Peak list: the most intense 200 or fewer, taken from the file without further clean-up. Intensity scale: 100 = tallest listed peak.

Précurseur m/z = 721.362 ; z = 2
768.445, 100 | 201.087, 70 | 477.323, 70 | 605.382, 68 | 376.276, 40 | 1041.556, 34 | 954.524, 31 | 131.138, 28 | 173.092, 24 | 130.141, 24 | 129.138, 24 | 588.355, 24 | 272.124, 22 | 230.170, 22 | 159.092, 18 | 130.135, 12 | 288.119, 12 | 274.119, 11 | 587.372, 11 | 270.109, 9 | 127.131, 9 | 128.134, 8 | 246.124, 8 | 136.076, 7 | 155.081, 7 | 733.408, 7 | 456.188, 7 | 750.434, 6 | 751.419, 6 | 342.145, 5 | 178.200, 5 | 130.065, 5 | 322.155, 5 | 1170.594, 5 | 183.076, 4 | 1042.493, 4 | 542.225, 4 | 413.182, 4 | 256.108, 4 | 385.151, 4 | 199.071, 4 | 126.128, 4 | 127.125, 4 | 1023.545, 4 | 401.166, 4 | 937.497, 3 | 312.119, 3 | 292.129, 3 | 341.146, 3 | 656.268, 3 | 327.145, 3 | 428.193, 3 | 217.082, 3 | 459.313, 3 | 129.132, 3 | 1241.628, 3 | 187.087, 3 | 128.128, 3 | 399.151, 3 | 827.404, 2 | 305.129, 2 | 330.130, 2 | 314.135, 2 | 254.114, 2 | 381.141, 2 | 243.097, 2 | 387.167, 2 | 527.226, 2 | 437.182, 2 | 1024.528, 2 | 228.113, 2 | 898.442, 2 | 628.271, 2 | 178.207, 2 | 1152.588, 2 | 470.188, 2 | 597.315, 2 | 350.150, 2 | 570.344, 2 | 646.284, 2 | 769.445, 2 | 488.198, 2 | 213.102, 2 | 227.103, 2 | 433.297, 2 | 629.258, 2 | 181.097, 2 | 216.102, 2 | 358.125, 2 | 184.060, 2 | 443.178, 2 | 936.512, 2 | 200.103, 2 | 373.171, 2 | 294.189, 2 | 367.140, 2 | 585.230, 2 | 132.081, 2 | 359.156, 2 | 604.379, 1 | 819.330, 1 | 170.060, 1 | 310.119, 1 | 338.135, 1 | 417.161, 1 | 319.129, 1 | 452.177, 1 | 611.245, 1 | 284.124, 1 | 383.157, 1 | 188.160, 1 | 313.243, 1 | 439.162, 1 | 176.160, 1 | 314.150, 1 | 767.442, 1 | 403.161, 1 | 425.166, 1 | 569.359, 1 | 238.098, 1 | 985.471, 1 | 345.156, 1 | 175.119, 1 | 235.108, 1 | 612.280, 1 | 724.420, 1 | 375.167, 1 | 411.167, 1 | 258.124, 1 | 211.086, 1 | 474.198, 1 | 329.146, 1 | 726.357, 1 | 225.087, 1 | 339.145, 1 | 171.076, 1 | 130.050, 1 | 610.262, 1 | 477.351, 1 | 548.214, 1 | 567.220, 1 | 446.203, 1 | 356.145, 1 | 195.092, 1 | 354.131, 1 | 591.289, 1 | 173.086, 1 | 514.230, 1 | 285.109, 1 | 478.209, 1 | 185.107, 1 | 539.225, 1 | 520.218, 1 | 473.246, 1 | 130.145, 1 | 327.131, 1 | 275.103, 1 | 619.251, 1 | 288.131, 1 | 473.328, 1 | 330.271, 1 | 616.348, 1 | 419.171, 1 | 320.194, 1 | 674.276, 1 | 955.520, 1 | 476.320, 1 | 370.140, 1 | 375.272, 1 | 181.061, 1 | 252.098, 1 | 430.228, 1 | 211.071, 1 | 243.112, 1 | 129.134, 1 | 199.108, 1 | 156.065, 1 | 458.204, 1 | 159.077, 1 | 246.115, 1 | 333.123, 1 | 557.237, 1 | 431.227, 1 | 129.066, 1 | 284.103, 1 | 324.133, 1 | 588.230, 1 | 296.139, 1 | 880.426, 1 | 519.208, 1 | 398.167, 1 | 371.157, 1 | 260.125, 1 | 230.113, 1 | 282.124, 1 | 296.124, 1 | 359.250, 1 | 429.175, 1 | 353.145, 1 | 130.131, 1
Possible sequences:
1. AEAESWYQTK(tmt), confident, 99%
Modified residues: a TMT 6/10/11-plex tag on K10 | Molecular formula: C62[13C]4H97N14[15N]O21 | Theoretical neutral mass: 1440.7088 Da | Backbone bonds with an ion: 8 of 9 | Observed mass: 1440.709 Da | Order not shown by the fragments: A1-E2
What each peak is: 126.128 (tag reporter) | 127.125 (tag reporter) | 127.131 (tag reporter) | 128.128 (tag reporter) | 128.134 (tag reporter) | 129.132 (tag reporter) | 129.134 (tag reporter) | 129.138 (tag reporter) | 130.131 (tag reporter) | 130.135 (tag reporter) | 130.141 (tag reporter) | 130.145 (tag reporter) | 131.138 (tag reporter) | 136.076 (imm(Y)) | 159.092 (imm(W)) | 173.092 (a2) | 183.076 (b2-H2O) | 199.071 (ES-H2O internal) | 201.087 (b2) | 217.082 (ES internal) | 230.113 (QT internal) | 230.170 (cleaved tag) | 246.124 (SW-CO internal) | 254.114 (b3-H2O) | 256.108 (SW-H2O internal) | 270.109 (AES-H2O internal) | 272.124 (b3) | 274.119 (SW internal) | 288.119 (AES internal) | 292.129 (YQ internal) | 312.119 (EAE-H2O internal) | 322.155 (WY-CO internal) | 330.130 (EAE internal) | 350.150 (WY internal) | 359.250 (y1-NH3) | 373.171 (a4) | 376.276 (y1) | 383.157 (b4-H2O) | 385.151 (ESW-H2O internal) | 401.166 (b4) | 403.161 (ESW internal) | 417.161 (EAES internal) | 419.171 (SWY-H2O internal) | 437.182 (SWY internal) | 459.313 (y2-H2O) | 470.188 (b5-H2O) | 474.198 (AESW internal) | 477.323 (y2) | 478.209 (WYQ internal) | 488.198 (b5) | 587.372 (y3-H2O) | 588.355 (y3-NH3) | 605.382 (y3) | 646.284 (a6) | 656.268 (b6-H2O) | 674.276 (b6) | 750.434 (y4-H2O) | 751.419 (y4-NH3) | 768.445 (y4) | 769.445 (y4 iso1) | 819.330 (b7-H2O) | 936.512 (y5-H2O) | 937.497 (y5-NH3) | 954.524 (y5) | 955.520 (y5 iso1) | 1023.545 (y6-H2O) | 1024.528 (y6-NH3) | 1041.556 (y6) | 1152.588 (y7-H2O) | 1170.594 (y7) | 1241.628 (y8)

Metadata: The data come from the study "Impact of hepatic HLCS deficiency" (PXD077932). The sample analysed here came from Mus musculus. Recorded for this sample: run type: fraction series; material: liver; genotype: Hlcs floxed; time: 24 h fasted; tmt mix: eGFP-injected control and iCre-injected Hlcs liver knockout; fraction: 12. Digested with trypsin. The mass spectrometer used was Orbitrap Fusion Lumos, with HCD as the fragmentation method.